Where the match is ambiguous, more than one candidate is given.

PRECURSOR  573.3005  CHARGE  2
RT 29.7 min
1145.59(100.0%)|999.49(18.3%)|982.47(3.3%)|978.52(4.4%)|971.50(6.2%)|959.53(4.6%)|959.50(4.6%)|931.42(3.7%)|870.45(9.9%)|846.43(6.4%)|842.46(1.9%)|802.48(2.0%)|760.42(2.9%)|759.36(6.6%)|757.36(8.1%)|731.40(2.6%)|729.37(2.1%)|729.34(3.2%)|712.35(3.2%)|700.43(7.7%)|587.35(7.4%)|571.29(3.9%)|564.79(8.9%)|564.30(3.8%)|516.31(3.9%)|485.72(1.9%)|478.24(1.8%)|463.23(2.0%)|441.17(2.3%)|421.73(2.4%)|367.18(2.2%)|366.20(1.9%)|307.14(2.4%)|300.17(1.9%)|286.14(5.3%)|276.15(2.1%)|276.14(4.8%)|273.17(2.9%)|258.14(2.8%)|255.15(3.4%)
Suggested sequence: WLDRGELEK
ID confidence: firm
PTMs: none; Chemical formula: C51H80N14O16; Calculated mass: 1144.5877 Da; Share of listed intensity explained: 67%; Backbone bonds with an ion: 7 of 8; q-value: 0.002; Protein match: Zn finger TFIIB-family transcription factor (CCNA_02595, A0A0H3CCI4); Measured neutral mass: 1144.586 Da; Specificity: one end was not made by the enzyme; Residues the ladder does not order: G5-E6
Fragment assignments:
1145.59(100.0%) [precursor]|999.49(18.3%) [b8]|982.47(3.3%) [b8-17]|978.52(4.4%) [none]|971.50(6.2%) [none]|959.53(4.6%) [none]|959.50(4.6%) [y8]|931.42(3.7%) [none]|870.45(9.9%) [b7]|846.43(6.4%) [y7]|842.46(1.9%) [none]|802.48(2.0%) [none]|760.42(2.9%) [none]|759.36(6.6%) [none]|757.36(8.1%) [b6]|731.40(2.6%) [y6]|729.37(2.1%) [a6]|729.34(3.2%) [none]|712.35(3.2%) [none]|700.43(7.7%) [none]|587.35(7.4%) [none]|571.29(3.9%) [b4]|564.79(8.9%) [precursor-17(2+)]|564.30(3.8%) [precursor-18(2+)]|516.31(3.9%) [none]|485.72(1.9%) [none]|478.24(1.8%) [none]|463.23(2.0%) [none]|441.17(2.3%) [none]|421.73(2.4%) [none]|367.18(2.2%) [none]|366.20(1.9%) [y6(2+)]|307.14(2.4%) [none]|300.17(1.9%) [b2]|286.14(5.3%) [none]|276.15(2.1%) [y2]|276.14(4.8%) [none]|273.17(2.9%) [none]|258.14(2.8%) [y2-18]|255.15(3.4%) [none]

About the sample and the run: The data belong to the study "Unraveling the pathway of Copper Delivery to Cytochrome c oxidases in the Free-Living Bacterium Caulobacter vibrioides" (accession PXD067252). The sample comes from Caulobacter vibrioides NA1000. Sample details: strain: NA1000; material: whole cells. Peptides were generated by digestion with trypsin. The instrument used was timsTOF Pro.